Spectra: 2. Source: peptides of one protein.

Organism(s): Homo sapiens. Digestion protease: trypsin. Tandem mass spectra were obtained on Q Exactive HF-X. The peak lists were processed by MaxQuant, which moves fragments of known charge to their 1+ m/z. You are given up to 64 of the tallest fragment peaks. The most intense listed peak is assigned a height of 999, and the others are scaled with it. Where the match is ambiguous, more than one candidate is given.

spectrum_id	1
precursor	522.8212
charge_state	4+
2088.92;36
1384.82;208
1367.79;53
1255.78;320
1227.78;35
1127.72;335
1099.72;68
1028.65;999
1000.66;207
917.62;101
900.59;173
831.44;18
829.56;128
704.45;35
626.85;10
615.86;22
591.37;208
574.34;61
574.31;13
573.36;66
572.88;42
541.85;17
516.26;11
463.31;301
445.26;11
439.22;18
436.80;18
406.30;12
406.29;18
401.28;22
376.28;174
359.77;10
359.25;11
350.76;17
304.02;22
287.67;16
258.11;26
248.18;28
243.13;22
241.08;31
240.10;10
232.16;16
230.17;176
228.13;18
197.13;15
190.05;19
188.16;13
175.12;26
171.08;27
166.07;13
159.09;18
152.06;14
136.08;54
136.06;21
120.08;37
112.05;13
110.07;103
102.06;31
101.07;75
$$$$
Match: (+229.16)-K(+229.16)LEAQVQELQSK(+229.16)
Reliability: 99%
Close rivals: nothing close
Peak identities: 101.07 immonium Q, 102.06 immonium E, 228.13 internal QV, 230.17 tag ion, 232.16 y2++, 240.10 internal QE-H2O, 243.13 internal LE, 258.11 internal QE, 287.67 y3-NH3++, 350.76 b2++, 359.25 y1-NH3, 376.28 y1, 463.31 y2, 573.36 y3-H2O, 574.34 y3-NH3, 591.37 y3, 704.45 y4, 829.56 b3, 900.59 b4, 1000.66 a5, 1028.65 b5, 1099.72 a6, 1127.72 b6, 1227.78 a7, 1255.78 b7, 1367.79 b8-NH3, 1384.82 b8

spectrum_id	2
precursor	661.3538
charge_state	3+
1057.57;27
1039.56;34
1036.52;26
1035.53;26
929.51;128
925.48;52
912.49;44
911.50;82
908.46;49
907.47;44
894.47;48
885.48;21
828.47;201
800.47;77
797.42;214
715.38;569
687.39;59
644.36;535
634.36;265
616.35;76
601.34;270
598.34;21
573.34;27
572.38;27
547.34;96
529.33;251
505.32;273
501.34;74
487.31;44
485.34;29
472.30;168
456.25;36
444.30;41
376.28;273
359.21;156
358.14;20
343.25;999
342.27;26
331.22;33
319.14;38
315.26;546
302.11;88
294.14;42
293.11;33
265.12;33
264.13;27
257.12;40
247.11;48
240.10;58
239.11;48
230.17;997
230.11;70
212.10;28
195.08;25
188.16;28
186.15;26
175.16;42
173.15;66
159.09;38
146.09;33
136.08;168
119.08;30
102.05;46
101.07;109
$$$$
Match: (+229.16)-EIENLTQQYEEK(+229.16)
Reliability: 99%
Close rivals: nothing close
Peak identities: 101.07 immonium Q, 102.05 immonium E, 136.08 immonium Y, 212.10 internal TQ-H2O, 230.11 internal TQ, 230.17 tag ion, 257.12 internal QQ, 265.12 internal YE-CO, 293.11 internal YE, 331.22 a1, 359.21 b1, 376.28 y1, 444.30 a2, 472.30 b2, 487.31 y2-H2O, 505.32 y2, 573.34 a3, 601.34 b3, 616.35 y3-H2O, 634.36 y3, 687.39 a4, 715.38 b4, 797.42 y4, 800.47 a5, 828.47 b5, 907.47 y5-H2O, 908.46 y5-NH3, 911.50 b6-H2O, 912.49 b6-NH3, 925.48 y5, 929.51 b6, 1035.53 y6-H2O, 1036.52 y6-NH3, 1039.56 b7-H2O, 1057.57 b7

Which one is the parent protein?
Myosin-11 (MYH11, P35749).